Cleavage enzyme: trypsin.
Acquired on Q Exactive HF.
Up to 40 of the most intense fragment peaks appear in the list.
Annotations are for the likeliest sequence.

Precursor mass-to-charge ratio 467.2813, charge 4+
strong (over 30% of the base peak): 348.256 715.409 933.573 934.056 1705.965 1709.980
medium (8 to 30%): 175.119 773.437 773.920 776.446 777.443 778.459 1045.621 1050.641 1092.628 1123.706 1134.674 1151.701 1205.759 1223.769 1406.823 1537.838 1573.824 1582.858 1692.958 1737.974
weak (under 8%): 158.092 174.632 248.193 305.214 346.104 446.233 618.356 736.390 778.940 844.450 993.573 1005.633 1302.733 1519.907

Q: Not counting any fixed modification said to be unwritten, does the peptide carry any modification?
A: Yes. Reportable: a TMTpro tag on the N-terminus and a TMTpro tag on K2.

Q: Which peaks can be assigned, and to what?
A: [(175.119, "y1 +R"), (618.356, "y6"), (715.409, "y7 +P"), (844.450, "y8 +E"), (1151.701, "b4"), (1406.823, "b7 +PAS"), (1519.907, "b8 +L"), (158.092, "y1-NH3"), (1005.633, "b3-NH3"), (1134.674, "b4-NH3"), (1123.706, "a4"), (305.214, "whole tag")]

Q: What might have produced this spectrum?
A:
* (+304.21)-RK(+304.21)EEPASLATR: 99%

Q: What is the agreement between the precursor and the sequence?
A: The theoretical m/z is 467.2818, which gives an error of -1.0 ppm.

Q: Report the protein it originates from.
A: RAS protein activator like 1 (Rasal1, D3ZHY9), residues 575 to 585.